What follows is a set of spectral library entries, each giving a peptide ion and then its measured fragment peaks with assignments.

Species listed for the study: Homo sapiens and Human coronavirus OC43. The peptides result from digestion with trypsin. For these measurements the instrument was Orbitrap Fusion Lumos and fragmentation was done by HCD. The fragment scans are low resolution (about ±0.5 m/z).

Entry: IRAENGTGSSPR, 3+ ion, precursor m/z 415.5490
129.01	88	?
130.00	36	?
131.10	16	?
136.06	15	?
143.10	29	?
147.05	43	?
171.08	20	?
175.12	36	y1
181.11	17	?
185.02	19	?
209.11	42	?
210.10	17	?
226.15	23	?
227.13	15	?
234.12	20	?
237.77	25	?
253.19	27	?
255.15	27	?
270.25	21	?
272.14	27	y2
299.05	19	?
300.85	16	?
322.24	25	?
331.13	15	y7^2+
340.34	30	?
354.25	19	?
357.40	16	?
359.14	50	y3
360.44	14	?
363.53	18	?
368.69	42	?
377.19	33	?
383.53	24	?
386.18	20	?
394.61	47	?
398.24	29	?
399.25	17	?
403.68	22	?
406.86	48	?
426.16	14	?
446.15	34	y4
470.18	22	b4
474.20	48	?
489.04	24	?
503.20	100	y5
504.17	17	y5 isotope
528.18	14	?
529.88	15	?
570.20	17	?
584.17	18	b5
585.22	28	?
586.26	44	?
587.32	69	?
588.27	29	?
603.24	18	?
604.32	18	?
613.30	18	?
641.21	34	b6
642.19	16	b6 isotope
643.22	26	?
656.49	16	?
684.28	24	?
685.26	15	?
702.22	17	?
Confidence: high, 99%

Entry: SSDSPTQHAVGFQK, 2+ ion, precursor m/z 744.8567
129.04	29	y1-H2O
129.99	15	?
147.06	36	y1 or a2
156.95	12	b2-H2O
175.10	38	b2
200.06	8	?
203.03	10	?
216.18	7	?
228.15	9	?
244.27	9	?
257.13	15	y2-H2O
258.25	18	?
272.19	11	?
275.18	19	y2
276.13	9	?
290.07	29	b3
327.20	10	?
341.29	8	?
357.19	11	?
359.09	14	b4-H2O
377.24	23	b4
422.16	10	y3
448.96	19	?
462.07	7	?
468.16	9	?
479.15	52	y4
486.27	22	?
513.21	12	?
518.39	9	?
548.02	11	?
556.93	79	y10^2+
578.29	33	y5
591.60	20	?
592.49	9	?
600.37	100	y11^2+
630.07	12	?
634.27	10	?
640.36	12	?
649.44	55	y6
657.88	27	y12^2+
685.17	8	b7-H2O
692.82	10	?
701.14	18	?
726.99	15	?
728.23	26	?
736.00	50	p-H2O^2+
746.91	8	?
786.31	72	y7
787.45	11	y7 isotope
812.21	13	?
838.10	7	?
840.35	15	b8
911.27	23	b9
912.43	9	b9 isotope
925.40	10	?
993.22	8	?
1010.27	14	?
1010.94	9	?
1015.52	18	y9
1067.49	7	b11
1112.61	57	y10
1113.56	8	y10 isotope
1214.45	25	b12
1314.57	10	y12
Confidence: high, 99%

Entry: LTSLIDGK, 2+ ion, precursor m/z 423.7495
110.05	10	?
120.04	14	?
125.09	8	?
129.07	29	y1-H2O
130.06	14	?
136.04	8	?
142.11	34	?
143.17	10	?
147.11	23	y1
152.06	13	?
169.10	13	?
173.07	11	?
175.09	11	?
185.18	14	?
186.20	7	?
187.18	74	a2
188.16	6	?
189.19	11	?
197.10	24	b2-H2O
199.11	24	?
200.14	14	?
201.15	20	?
204.19	44	y2
215.17	34	b2
216.14	6	?
227.19	9	?
249.08	6	?
250.16	7	?
260.18	18	?
261.15	9	?
284.18	18	b3-H2O
296.24	9	?
301.16	6	y3-H2O
302.19	13	b3
304.20	12	?
314.17	7	?
319.20	52	y3
341.20	8	?
342.16	10	?
360.10	11	?
375.23	8	?
376.25	8	?
396.18	6	?
401.25	7	?
406.22	11	?
413.72	7	?
415.02	14	?
418.18	9	?
419.25	10	?
432.26	36	y4
474.14	7	?
519.24	40	?
545.26	15	y5
558.32	7	?
614.28	7	y6-H2O
619.21	10	?
620.18	24	?
632.26	97	y6
633.28	20	y6 isotope
634.23	10	?
697.20	6	?
715.16	7	?
733.27	100	y7
734.31	21	y7 isotope
Confidence: high, 99%